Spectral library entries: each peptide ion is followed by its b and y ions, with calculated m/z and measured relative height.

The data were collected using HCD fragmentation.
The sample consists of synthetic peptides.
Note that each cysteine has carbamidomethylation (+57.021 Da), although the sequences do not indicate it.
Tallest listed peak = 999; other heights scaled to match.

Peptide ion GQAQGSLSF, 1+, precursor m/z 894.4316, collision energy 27
	729.353[421] = b8
	709.352[526] = y7
	642.321[683] = b7
	638.314[473] = y6
	529.237[463] = b6
	510.256[252] = y5
	442.204[263] = b5
	385.183[379] = b4
	366.202[63] = y3
	257.124[810] = b3
	253.118[273] = y2
	186.087[999] = b2

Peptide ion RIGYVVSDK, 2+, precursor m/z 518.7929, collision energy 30
	890.473[999] = b8
	775.446[461] = b7
	688.414[768] = b6
	589.346[538] = b5
	490.277[154] = b4
	448.240[307] = y4
	349.172[692] = y3
	262.140[538] = y2
	147.113[615] = y1

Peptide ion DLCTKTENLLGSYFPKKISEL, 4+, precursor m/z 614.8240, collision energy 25
	1075.509[40] = b9
	962.425[60] = b8
	919.999[20] = y16++
	848.382[20] = b7
	814.503[30] = y7
	804.953[50] = y14++
	775.731[10] = b20+++
	747.932[40] = y13++
	743.393[999] = y19+++
	691.390[350] = y12++
	690.049[250] = y18+++
	656.366[40] = y17+++
	634.848[519] = y11++
	606.337[70] = y10++
	594.800[20] = b10++
	538.258[60] = b9++
	498.957[10] = y13+++
	481.716[30] = b8++
	461.261[40] = y4
	424.695[10] = b7++
	389.149[40] = b3
	229.118[160] = b2
	132.102[30] = y1

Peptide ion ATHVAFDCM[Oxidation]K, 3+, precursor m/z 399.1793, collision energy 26
	886.380[120] = y7
	787.311[160] = y6
	742.352[50] = b7
	716.274[280] = y5
	627.325[130] = b6
	569.206[999] = y4
	562.747[210] = y9++
	512.223[50] = y8++
	480.257[889] = b5
	454.179[529] = y3
	409.219[639] = b4
	371.680[50] = b7++
	358.641[130] = y5++
	310.151[539] = b3
	294.148[200] = y2
	285.107[70] = y4++
	240.632[70] = b5++
	227.593[60] = y3++
	173.092[30] = b2
	147.113[110] = y1

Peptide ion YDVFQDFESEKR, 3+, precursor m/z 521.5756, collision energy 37
	1185.553[160] = y9
	1038.485[370] = y8
	910.427[999] = y7
	795.400[619] = y6
	700.328[20] = y11++
	648.331[460] = y5
	642.815[20] = y10++
	593.280[210] = y9++
	525.234[30] = b4
	519.746[90] = y8++
	519.289[609] = y4
	455.717[60] = y7++
	432.257[100] = y3
	398.203[90] = y6++
	378.166[100] = b3
	324.669[30] = y5++
	303.214[500] = y2
	279.098[699] = b2
	260.148[30] = y4++
	175.119[370] = y1

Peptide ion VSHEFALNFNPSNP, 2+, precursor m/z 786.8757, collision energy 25
	1457.681[100] = b13
	1343.638[130] = b12
	1256.606[20] = b11
	1159.553[999] = b10
	1045.510[350] = b9
	898.442[250] = b8
	789.353[30] = y7
	784.399[370] = b7
	729.344[210] = b13++
	675.310[30] = y6
	672.323[180] = b12++
	671.315[250] = b6
	628.807[100] = b11++
	600.278[130] = b5
	580.280[290] = b10++
	528.241[120] = y5
	523.259[90] = b9++
	453.209[110] = b4
	449.725[30] = b8++
	414.198[929] = y4
	324.167[40] = b3
	317.146[50] = y3
	230.114[370] = y2
	116.071[440] = y1

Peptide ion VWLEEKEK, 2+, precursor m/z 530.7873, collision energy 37
	961.499[240] = y7
	775.420[999] = y6
	662.336[420] = y5
	533.293[290] = y4
	481.253[80] = y7++
	404.250[270] = y3
	399.239[20] = b3
	388.213[20] = y6++
	286.155[509] = b2
	276.155[140] = y2
	147.113[80] = y1